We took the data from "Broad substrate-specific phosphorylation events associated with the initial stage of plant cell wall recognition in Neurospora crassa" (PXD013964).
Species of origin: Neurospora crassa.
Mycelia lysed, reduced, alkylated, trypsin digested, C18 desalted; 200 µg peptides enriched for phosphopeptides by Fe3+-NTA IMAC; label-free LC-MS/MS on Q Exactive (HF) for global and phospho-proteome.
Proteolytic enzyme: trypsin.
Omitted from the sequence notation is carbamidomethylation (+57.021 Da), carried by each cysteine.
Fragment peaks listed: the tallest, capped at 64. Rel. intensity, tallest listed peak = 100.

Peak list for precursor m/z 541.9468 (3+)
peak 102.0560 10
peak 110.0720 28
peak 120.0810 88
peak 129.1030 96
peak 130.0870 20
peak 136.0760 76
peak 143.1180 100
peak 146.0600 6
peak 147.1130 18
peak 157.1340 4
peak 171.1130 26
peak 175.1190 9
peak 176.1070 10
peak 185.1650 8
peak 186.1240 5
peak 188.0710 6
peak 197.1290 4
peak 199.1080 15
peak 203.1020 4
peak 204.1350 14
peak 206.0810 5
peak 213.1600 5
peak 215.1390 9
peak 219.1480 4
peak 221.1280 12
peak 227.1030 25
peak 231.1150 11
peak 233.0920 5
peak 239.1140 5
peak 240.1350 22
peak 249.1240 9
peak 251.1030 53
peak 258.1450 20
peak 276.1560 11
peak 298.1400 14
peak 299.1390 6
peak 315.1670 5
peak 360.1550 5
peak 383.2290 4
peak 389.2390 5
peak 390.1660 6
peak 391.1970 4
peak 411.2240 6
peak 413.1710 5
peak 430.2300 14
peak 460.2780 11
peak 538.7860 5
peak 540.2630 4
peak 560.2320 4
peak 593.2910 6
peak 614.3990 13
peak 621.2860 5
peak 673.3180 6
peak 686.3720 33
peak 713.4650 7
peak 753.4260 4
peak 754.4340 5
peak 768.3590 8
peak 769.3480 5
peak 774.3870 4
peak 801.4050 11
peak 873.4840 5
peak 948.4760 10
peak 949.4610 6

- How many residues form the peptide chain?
  14 residues in total.

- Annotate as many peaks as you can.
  {"147.1130": "y1", "276.1560": "y2", "389.2390": "y3", "460.2780": "y4", "686.3720": "y6", "801.4050": "y7", "948.4760": "y8", "538.7860": "y9²⁺", "171.1130": "b2", "129.1030": "y1-H2O", "130.0870": "y1-NH3", "258.1450": "y2-H2O", "143.1180": "a2", "298.1400": "int PEA", "360.1550": "int FDP", "391.1970": "int KFD", "411.2240": "int PEAI", "413.1710": "int DPEA", "102.0560": "imm E", "120.0810": "imm F"}

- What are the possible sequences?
  AVFTEKFDPEAIEK 99%

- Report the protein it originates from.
  Protein disulfide-isomerase (NCU09223, Q7S399), residues 207 to 220.

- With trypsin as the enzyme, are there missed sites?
  Missed cleavages: 1; C-terminal to K6.

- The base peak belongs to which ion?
  The peak at m/z 143.1180 is the ion a2, which here means the first 2 residues (AV), charge 1+, minus CO.